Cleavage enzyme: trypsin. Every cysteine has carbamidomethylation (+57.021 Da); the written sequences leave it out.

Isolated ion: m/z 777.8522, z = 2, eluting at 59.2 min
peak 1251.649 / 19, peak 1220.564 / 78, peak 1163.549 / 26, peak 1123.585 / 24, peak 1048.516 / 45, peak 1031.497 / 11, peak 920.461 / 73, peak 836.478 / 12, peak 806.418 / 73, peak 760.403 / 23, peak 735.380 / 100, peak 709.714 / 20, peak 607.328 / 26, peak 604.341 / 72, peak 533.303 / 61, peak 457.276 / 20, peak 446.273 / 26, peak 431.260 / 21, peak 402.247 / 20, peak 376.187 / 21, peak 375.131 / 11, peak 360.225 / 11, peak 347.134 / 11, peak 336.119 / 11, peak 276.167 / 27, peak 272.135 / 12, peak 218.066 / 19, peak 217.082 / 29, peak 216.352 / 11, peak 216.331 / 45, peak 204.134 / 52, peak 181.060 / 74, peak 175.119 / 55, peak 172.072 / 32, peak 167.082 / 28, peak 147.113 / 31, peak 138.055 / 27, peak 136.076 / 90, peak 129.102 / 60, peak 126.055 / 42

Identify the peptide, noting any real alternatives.
  GNYGDQNAMASGITR (85%)
  GNYGDQNAMASGLTR (15%)

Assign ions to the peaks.
Y immonium 136.076, b2 172.072, y1 175.119, y2 276.167, internal YGD 336.119, b4-NH3 375.131, y4 446.273, y5 533.303, y6 604.341, y7 735.380, y8 806.418, y9 920.461, y10-NH3 1031.497, y10 1048.516, y11 1163.549, y12 1220.564

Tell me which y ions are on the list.
y1, y2, y4, y5, y6, y7, y8, y9, y10, y11 and y12.

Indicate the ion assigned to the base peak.
It is y7 at m/z 735.380: the last 7 residues (MASGITR), charge 1+.

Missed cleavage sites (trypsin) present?
None were missed.